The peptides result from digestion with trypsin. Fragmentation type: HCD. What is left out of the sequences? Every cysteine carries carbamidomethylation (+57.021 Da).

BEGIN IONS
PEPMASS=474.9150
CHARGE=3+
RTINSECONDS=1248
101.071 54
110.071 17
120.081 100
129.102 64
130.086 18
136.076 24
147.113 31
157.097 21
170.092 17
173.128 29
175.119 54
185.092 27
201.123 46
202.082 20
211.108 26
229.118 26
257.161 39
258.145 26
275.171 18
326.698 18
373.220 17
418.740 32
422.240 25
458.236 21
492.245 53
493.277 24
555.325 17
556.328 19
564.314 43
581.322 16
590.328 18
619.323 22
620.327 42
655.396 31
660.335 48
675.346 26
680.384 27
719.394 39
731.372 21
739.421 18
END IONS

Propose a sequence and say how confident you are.
KDFTPAAQAAFQK 90%

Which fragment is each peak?
101.071 Imm-Q
120.081 Imm-F
129.102 y1-H2O
130.086 y1-NH3
147.113 y1
257.161 y2-H2O
258.145 y2-NH3
275.171 y2
422.240 y3
492.245 b4
493.277 y4
564.314 y5
660.335 b6
675.346 y6-NH3
731.372 b7